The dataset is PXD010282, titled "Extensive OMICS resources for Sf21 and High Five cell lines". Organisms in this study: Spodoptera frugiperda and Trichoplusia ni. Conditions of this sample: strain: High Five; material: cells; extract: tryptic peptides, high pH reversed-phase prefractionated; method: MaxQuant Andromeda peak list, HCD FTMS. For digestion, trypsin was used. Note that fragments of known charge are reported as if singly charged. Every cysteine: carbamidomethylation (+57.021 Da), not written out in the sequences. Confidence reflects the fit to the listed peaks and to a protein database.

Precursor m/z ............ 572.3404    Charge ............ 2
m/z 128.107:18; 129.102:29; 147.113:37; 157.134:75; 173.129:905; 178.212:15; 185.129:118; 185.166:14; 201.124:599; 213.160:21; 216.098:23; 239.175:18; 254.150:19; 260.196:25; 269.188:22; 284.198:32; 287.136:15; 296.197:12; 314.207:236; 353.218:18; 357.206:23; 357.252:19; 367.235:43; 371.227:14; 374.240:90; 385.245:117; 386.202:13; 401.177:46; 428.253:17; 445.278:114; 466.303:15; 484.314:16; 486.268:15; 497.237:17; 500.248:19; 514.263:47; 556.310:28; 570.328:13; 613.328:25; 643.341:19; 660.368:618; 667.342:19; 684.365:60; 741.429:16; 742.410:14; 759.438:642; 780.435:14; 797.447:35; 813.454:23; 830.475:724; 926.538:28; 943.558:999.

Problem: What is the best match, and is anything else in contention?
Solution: TVLAVSQANIK, 99%

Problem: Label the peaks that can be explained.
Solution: 147.113 (y1) | 260.196 (y2) | 374.240 (y3) | 445.278 (y4) | 660.368 (y6) | 759.438 (y7) | 830.475 (y8) | 943.558 (y9) | 201.124 (b2) | 314.207 (b3) | 385.245 (b4) | 484.314 (b5) | 129.102 (y1-H2O) | 428.253 (y4-NH3) | 556.310 (y5-NH3) | 643.341 (y6-NH3) | 741.429 (y7-H2O) | 742.410 (y7-NH3) | 813.454 (y8-NH3) | 926.538 (y9-NH3) | 296.197 (b3-H2O) | 367.235 (b4-H2O) | 466.303 (b5-H2O) | 173.129 (a2) | 357.252 (a4) | 157.134 (int(LA-CO)) | 185.129 (int(LA)) | 185.166 (int(VL-CO)) | 213.160 (int(VL)) | 216.098 (int(SQ)) | 284.198 (int(VLA)) | 287.136 (int(SQA)) | 371.227 (int(LAVS)) | 386.202 (int(AVSQ)) | 401.177 (int(SQAN))

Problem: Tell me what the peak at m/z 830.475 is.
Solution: Peak at m/z 830.475, assigned y8: the last 8 residues (AVSQANIK), charge 1+.

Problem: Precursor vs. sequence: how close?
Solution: Theory gives m/z 572.3402; the error is then +0.3 ppm.

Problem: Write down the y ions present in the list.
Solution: y1, y2, y3, y4, y6, y7, y8 and y9.